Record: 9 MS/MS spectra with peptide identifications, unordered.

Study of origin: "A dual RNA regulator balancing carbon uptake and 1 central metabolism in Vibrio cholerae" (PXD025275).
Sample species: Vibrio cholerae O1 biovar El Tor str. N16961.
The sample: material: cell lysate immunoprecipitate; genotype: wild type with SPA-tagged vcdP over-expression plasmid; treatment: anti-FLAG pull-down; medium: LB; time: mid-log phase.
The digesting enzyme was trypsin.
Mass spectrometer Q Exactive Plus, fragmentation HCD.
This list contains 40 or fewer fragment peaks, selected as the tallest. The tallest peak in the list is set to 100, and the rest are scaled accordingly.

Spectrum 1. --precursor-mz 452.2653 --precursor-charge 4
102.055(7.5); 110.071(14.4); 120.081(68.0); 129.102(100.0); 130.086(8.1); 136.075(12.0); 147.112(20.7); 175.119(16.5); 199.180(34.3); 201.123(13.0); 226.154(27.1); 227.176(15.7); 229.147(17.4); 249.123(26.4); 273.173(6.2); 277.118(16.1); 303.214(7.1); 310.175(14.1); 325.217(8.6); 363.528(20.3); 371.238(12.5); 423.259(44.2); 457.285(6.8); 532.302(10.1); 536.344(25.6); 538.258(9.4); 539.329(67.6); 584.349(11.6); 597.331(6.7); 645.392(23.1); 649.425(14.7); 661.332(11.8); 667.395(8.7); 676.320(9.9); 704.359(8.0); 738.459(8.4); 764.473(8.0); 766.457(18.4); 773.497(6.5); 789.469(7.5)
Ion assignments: {"y1 +R": 175.119, "y3 +PV": 371.238, "y5 +PA": 539.329, "y7 +PK": 764.473, "b2 +FE": 277.118, "a2": 249.123, "E immonium": 102.055, "F immonium": 120.081}
Candidate peptides:
1. FEVGSRPVVAPKPAPVR	strong
Share of listed intensity explained: 29%

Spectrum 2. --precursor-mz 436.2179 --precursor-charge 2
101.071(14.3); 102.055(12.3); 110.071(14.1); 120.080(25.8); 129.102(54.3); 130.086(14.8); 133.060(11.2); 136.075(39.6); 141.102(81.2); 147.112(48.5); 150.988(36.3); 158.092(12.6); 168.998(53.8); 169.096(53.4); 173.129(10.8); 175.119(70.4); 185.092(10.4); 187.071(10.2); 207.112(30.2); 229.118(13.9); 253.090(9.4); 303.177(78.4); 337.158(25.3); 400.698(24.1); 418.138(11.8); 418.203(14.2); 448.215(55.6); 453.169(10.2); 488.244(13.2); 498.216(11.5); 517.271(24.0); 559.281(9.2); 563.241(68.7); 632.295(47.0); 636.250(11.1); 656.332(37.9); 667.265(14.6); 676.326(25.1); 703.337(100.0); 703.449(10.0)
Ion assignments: {"y1 +R": 175.119, "y2 +Q": 303.177, "y3 +D": 418.203, "y4 +V": 517.271, "y5 +D": 632.295, "y6 +A": 703.337, "y7^2 +P": 400.698, "b2 +AP": 169.096, "y1-17": 158.092, "a2": 141.102, "internal-AD": 187.071, "internal-PADVD": 498.216, "Q immonium": 101.071}
Candidate peptides:
1. APADVDQR	very strong
Share of listed intensity explained: 44%

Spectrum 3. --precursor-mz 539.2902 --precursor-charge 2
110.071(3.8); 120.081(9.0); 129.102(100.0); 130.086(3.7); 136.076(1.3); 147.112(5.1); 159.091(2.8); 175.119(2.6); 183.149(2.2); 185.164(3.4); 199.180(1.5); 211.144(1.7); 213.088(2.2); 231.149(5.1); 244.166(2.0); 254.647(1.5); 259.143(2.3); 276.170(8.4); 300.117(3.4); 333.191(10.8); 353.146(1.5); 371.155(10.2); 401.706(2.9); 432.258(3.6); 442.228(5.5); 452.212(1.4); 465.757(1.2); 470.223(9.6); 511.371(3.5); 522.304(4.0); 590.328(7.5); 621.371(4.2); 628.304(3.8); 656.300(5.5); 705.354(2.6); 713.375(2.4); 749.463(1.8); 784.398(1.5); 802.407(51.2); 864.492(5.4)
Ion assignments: {"y1 +K": 147.112, "y2 +W": 333.191, "y3 +V": 432.258, "y5 +SA": 590.328, "y6 +D": 705.354, "y7 +P": 802.407, "y7^2": 401.706, "y8^2 +K": 465.757, "b2 +FK": 276.170, "y1-18": 129.102, "y1-17": 130.086, "y7-18": 784.398, "b2-17": 259.143, "b6-18": 628.304, "internal-PDS": 300.117, "internal-PDSA": 371.155, "internal-PDSAV": 470.223, "internal-PDSAVW": 656.300, "F immonium": 120.081, "W immonium": 159.091}
Candidate peptides:
1. FKPDSAVWK	very strong
Share of listed intensity explained: 81%

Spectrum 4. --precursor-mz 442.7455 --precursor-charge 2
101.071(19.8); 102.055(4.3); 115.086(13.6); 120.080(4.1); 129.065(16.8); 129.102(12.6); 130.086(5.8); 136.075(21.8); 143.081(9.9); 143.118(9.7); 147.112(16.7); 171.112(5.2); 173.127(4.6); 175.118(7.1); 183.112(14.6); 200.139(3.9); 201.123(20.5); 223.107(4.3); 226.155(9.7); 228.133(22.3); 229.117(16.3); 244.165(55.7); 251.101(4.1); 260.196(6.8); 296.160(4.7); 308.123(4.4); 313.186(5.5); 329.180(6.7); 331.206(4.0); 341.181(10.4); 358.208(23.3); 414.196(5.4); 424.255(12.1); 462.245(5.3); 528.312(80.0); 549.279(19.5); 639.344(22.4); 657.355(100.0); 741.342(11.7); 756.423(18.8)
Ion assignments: {"y1 +K": 147.112, "y2 +P": 244.165, "y3 +N": 358.208, "y5 +GI": 528.312, "y6 +E": 657.355, "y6^2": 329.180, "y7 +V": 756.423, "b2 +GA": 129.065, "b3 +V": 228.133, "b5 +EG": 414.196, "y1-18": 129.102, "y1-17": 130.086, "y2-18": 226.155, "y3-17": 341.181, "y6-18": 639.344, "a2": 101.071, "a3": 200.139, "internal-AV-28": 143.118, "internal-AV": 171.112, "internal-VE-28": 201.123, "internal-VE": 229.117, "E immonium": 102.055}
Candidate peptides:
1. GAVEGINPK	very strong
Share of listed intensity explained: 75%

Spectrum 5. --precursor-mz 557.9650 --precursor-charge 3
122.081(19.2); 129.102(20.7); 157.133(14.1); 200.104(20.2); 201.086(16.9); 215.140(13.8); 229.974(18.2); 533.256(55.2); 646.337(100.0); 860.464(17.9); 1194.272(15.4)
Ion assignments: {"y5": 533.256, "y6 +L": 646.337, "y8 +TI": 860.464, "b2 +AQ": 200.104, "y1-18": 129.102, "internal-AE": 201.086, "internal-TI": 215.140}
Candidate peptides:
1. AQAELEVATILAEADK	strong
Share of listed intensity explained: 79%

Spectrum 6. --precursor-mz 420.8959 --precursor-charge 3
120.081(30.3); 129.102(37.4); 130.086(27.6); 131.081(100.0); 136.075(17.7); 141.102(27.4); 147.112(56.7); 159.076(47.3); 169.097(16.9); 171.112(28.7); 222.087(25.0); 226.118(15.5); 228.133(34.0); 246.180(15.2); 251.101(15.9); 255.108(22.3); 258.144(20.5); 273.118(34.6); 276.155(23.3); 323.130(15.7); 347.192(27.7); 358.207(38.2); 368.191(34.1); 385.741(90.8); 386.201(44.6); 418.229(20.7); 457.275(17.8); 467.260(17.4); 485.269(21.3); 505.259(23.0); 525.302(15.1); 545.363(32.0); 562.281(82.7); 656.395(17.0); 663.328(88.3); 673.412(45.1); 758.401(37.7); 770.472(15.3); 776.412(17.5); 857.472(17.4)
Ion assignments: {"y1 +K": 147.112, "y2 +E": 276.155, "y3 +A": 347.192, "y4 +A": 418.229, "y5 +S": 505.259, "y6 +G": 562.281, "y7 +T": 663.328, "y8 +L": 776.412, "b2 +SA": 159.076, "b4 +GG": 273.118, "b5 +I": 386.201, "b6 +V": 485.269, "y1-18": 129.102, "y1-17": 130.086, "y2-18": 258.144, "y8-18": 758.401, "y9-18": 857.472, "b4-18": 255.108, "b5-18": 368.191, "b6-18": 467.260, "a2": 131.081, "a5": 358.207, "a6": 457.275, "internal-GI": 171.112, "internal-GGI": 228.133}
Candidate peptides:
1. SAGGIVLTGSAAEK	very strong
Share of listed intensity explained: 70%

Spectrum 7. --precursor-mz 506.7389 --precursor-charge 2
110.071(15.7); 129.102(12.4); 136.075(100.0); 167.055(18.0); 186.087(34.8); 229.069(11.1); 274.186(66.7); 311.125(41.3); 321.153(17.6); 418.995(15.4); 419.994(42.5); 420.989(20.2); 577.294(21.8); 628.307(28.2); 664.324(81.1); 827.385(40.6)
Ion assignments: {"y2 +VR": 274.186, "y5 +TSD": 577.294, "y6 +S": 664.324, "y7 +Y": 827.385, "b3 +GGA": 186.087, "Y immonium": 136.075}
Candidate peptides:
1. GGAYSTSDVR	strong
Share of listed intensity explained: 61%

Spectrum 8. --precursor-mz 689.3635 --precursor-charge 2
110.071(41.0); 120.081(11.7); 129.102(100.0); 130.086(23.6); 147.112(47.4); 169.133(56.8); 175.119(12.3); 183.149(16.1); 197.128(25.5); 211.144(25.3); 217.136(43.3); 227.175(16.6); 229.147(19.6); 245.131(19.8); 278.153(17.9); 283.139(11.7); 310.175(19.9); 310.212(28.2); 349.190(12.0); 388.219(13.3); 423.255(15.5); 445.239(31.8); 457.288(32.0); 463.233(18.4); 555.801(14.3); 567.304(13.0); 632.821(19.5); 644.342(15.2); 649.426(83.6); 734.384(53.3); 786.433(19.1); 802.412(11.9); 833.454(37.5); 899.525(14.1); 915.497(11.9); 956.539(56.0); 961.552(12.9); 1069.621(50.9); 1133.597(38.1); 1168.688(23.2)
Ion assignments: {"y1 +K": 147.112, "y2 +M": 278.153, "y3 +A": 349.190, "y4 +N": 463.233, "y7 +SAI": 734.384, "y8 +V": 833.454, "y9 +K": 961.552, "y11 +GD": 1133.597, "y11^2": 567.304, "y12^2 +M": 632.821, "b2 +LM": 245.131, "b6": 644.342, "b8 +SA": 802.412, "b9 +I": 915.497, "y1-18": 129.102, "y1-17": 130.086, "a2": 217.136}
Candidate peptides:
1. LMGDKVSAINAMK	very strong
Share of listed intensity explained: 44%

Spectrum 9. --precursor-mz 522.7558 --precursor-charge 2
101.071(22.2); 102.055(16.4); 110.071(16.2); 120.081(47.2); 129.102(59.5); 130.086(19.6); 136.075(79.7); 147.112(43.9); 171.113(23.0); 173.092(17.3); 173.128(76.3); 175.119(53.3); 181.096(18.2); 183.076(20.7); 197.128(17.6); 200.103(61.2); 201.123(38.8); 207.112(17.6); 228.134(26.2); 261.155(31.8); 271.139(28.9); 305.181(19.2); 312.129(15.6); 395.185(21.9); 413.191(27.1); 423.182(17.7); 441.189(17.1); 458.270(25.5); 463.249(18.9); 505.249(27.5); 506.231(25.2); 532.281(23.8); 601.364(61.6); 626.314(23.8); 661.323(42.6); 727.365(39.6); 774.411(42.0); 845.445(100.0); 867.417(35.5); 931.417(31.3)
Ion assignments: {"y1 +K": 147.112, "y3 +TG": 305.181, "y5 +SA": 463.249, "y6 +Y": 626.314, "y7 +T": 727.365, "y9 +GM(ox)": 931.417, "b2 +IG": 171.113, "y1-18": 129.102, "y1-17": 130.086, "y9-64": 867.417, "Y immonium": 136.075}
Candidate peptides:
1. IGM(ox)TYSATGK	very strong
Share of listed intensity explained: 29%